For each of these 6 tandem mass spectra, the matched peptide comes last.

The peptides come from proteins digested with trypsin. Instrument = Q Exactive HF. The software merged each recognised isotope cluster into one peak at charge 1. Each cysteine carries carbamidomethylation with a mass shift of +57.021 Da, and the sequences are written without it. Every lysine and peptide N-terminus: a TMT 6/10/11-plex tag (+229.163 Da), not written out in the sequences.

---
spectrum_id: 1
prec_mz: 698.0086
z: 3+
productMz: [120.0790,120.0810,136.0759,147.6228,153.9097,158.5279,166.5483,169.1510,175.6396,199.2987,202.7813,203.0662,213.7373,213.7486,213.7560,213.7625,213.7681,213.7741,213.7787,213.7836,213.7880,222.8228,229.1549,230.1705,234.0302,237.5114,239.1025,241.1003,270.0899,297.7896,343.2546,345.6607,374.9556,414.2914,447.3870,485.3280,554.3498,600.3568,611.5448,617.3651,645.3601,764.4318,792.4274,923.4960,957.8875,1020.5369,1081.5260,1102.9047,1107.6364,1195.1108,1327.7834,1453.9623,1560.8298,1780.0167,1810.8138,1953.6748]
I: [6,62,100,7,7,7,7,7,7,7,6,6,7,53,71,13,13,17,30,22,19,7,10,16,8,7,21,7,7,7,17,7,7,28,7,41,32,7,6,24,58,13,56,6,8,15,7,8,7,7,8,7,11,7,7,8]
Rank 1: LAACFLDSMATLGMAAYG [high, 90%]
Stretches of unproven order: L6-D7, S8-A16, Y17-G18
Fragment annotation:
mz,ion
120.0810,imm(F)
136.0759,imm(Y)
203.0662,int. DS
230.1705,intact tag
239.1025,y2
343.2546,b1
414.2914,b2
485.3280,b3
617.3651,a4
645.3601,b4
764.4318,a5
792.4274,b5
1020.5369,b7

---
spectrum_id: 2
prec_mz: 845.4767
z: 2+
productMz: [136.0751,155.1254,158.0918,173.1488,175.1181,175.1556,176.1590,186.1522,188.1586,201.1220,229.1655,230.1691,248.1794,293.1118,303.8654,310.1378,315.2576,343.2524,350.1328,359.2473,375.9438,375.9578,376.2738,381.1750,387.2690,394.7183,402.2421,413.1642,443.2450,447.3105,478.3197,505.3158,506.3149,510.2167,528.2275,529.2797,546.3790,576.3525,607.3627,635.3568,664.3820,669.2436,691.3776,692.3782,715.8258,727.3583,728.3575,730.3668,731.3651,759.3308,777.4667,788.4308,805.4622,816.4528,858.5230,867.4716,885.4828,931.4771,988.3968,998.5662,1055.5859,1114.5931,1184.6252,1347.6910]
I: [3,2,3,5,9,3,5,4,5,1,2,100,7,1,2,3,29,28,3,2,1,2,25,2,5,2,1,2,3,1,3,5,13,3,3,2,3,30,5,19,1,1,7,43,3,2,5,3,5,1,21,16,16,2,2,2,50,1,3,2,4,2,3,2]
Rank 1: QFEGLPPDAEK selected as M+1 [high, 90%]
Stretches of unproven order: Q1-E3
Fragment annotation:
mz,ion
230.1691,intact tag
310.1378,int. PPD
359.2473,y1-NH3
376.2738,y1
381.1750,int. PPDA
394.7183,y5(2+)
413.1642,int. PDAE
443.2450,y6(2+)
505.3158,y2
506.3149,y2 13C
510.2167,int. PPDAE
576.3525,y3
691.3776,y4
692.3782,y4 13C
788.4308,y5
867.4716,y6-H2O
885.4828,y6
998.5662,y7
1055.5859,y8

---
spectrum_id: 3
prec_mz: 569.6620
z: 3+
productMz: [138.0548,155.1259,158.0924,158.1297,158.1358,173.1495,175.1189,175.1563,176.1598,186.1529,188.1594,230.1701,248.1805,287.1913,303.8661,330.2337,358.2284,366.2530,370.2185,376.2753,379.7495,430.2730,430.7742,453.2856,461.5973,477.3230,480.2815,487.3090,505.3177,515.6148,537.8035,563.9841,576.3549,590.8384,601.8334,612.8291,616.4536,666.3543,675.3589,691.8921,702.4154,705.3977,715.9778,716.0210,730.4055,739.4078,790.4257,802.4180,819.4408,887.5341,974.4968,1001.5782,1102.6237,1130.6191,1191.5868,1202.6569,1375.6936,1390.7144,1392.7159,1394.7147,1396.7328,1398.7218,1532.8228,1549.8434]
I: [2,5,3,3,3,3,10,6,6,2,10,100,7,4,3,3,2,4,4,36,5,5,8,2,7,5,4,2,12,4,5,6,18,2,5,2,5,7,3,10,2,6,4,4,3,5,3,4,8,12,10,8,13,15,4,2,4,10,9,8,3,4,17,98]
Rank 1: GKNENEAEK selected as M+1 [very high, 99%]
Stretches of unproven order: K2-N3
Fragment annotation:
mz,ion
230.1701,intact tag
287.1913,b1
376.2753,y1
379.7495,b3(2+)
487.3090,y2-H2O
505.3177,y2
576.3549,y3
616.4536,a2
705.3977,y4
802.4180,y5-NH3
819.4408,y5
887.5341,b4
1001.5782,b5
1102.6237,a6
1130.6191,b6

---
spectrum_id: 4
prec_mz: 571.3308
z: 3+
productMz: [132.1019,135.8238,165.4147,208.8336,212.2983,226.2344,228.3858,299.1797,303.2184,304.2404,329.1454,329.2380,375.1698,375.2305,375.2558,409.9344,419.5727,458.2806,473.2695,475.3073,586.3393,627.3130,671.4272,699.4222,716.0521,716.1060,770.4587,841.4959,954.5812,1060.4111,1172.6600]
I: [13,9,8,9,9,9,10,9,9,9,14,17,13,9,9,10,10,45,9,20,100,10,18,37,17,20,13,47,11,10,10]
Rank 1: VEQIAAIAQELNAL [very high, 99%]
Stretches of unproven order: A8-A13
Fragment annotation:
mz,ion
132.1019,y1
329.1454,int. AQE
329.2380,b1
458.2806,b2
586.3393,b3
671.4272,a4
699.4222,b4
770.4587,b5
841.4959,b6
954.5812,b7

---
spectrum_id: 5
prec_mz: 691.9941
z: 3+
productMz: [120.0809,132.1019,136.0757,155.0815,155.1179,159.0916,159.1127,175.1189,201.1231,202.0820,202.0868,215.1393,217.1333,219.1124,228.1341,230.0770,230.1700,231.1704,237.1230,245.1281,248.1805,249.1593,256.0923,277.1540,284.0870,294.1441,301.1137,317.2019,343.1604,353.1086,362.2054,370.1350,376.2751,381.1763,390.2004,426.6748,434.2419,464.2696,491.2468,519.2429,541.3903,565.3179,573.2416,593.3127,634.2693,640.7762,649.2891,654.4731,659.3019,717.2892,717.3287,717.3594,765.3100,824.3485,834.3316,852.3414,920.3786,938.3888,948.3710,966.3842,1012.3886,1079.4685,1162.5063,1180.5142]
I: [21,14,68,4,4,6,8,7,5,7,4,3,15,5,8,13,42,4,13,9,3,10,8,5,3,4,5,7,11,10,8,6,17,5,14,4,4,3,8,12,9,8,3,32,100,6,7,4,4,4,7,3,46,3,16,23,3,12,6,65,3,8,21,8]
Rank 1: CEDMSNLTYLNDASVL [very high, 99%]
Stretches of unproven order: Y9-S14
Fragment annotation:
mz,ion
132.1019,y1
136.0757,imm(Y)
202.0820,int. SN
215.1393,int. LT
228.1341,int. NL
230.0770,int. ND
230.1700,intact tag
231.1704,y2
249.1593,int. YL-CO
277.1540,int. YL
301.1137,int. NDA
343.1604,int. LND
362.2054,a1
390.2004,b1
491.2468,a2
519.2429,b2
634.2693,b3
765.3100,b4
824.3485,a5
834.3316,b5-H2O
852.3414,b5
938.3888,a6
948.3710,b6-H2O
966.3842,b6
1079.4685,b7
1162.5063,b8-H2O
1180.5142,b8

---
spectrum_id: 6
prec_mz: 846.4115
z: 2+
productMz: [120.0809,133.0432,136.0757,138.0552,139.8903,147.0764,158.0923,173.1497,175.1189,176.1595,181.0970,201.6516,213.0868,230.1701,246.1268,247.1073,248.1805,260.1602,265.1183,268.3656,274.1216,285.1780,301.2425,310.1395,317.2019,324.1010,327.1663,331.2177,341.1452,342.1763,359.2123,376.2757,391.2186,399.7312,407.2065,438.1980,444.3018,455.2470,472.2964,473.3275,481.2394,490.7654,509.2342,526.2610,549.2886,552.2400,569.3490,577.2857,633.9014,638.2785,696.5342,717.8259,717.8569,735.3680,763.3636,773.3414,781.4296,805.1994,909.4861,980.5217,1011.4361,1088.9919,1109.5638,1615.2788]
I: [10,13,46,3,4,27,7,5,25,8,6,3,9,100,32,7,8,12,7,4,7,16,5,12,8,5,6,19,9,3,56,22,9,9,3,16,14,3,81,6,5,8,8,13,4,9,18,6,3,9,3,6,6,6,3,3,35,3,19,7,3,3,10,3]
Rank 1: ELPPDQAEYCIQ [very high, 99%]
Stretches of unproven order: P4-D5, Y9-C10
Fragment annotation:
mz,ion
133.0432,imm(C(cam))
136.0757,imm(Y)
147.0764,y1
213.0868,int. PD
230.1701,intact tag
246.1268,int. CI-CO
260.1602,y2
274.1216,int. CI
310.1395,int. PPD
324.1010,int. YC
331.2177,a1
341.1452,int. PDQ
359.2123,b1
438.1980,int. PPDQ
444.3018,a2
472.2964,b2
509.2342,int. PPDQA
569.3490,b3
638.2785,int. PPDQAE
781.4296,b5
909.4861,b6
980.5217,b7
1109.5638,b8